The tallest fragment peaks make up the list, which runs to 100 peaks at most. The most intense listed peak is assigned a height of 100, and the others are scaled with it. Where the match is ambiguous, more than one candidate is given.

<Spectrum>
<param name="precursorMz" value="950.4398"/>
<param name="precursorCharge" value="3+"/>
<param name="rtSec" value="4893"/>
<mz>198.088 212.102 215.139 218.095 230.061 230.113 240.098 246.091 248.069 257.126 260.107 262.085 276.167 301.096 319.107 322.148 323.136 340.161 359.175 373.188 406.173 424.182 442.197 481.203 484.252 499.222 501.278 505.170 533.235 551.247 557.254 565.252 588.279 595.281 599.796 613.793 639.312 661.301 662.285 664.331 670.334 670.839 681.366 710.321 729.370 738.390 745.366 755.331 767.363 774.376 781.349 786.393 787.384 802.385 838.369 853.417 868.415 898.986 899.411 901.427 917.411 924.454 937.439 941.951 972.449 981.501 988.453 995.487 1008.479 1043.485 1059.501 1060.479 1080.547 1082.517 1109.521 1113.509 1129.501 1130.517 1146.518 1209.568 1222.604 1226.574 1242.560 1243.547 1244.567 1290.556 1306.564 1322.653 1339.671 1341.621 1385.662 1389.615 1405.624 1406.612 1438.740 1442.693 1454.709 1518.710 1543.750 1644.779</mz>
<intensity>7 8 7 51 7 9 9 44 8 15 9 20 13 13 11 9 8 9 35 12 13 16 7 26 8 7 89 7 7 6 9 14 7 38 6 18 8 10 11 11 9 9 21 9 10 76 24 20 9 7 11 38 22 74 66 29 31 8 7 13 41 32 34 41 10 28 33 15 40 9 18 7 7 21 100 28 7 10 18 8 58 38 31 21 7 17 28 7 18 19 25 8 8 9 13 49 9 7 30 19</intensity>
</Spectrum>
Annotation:
276.167  y2
501.278  y4
745.366  y6
373.188  y6 2+
802.385  y7
917.411  y8
988.453  y9
1059.501  y10
1146.518  y11
1306.564  y12
1405.624  y13
1518.710  y14
1543.750  b15
484.252  y4-NH3
681.366  y6-CH4SO
738.390  y7-CH4SO
853.417  y8-CH4SO
899.411  y8-H2O
924.454  y9-CH4SO
995.487  y10-CH4SO
1082.517  y11-CH4SO
1129.501  y11-NH3
565.252  y11-NH3 2+
1242.560  y12-CH4SO
1341.621  y13-CH4SO
1454.709  y14-CH4SO
212.102  TGA-H2O internal
230.113  TGA internal
301.096  C(cam)SA-H2O internal
319.107  C(cam)SA internal
Peptide call: (cam)-NMITGAAQMDGAILVC(cam)SAADGPM(ox)PQTR [0.55] or (cam)-NM(ox)ITGAAQMDGAILVC(cam)SAADGPMPQTR [0.15]

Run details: The sample derives from Cupriavidus metallidurans CH34. Sample details: medium: Tris-buffered mineral salt medium with sodium gluconate. Digestion enzyme: trypsin. Fragmentation: HCD; instrument: Orbitrap Exploris 480.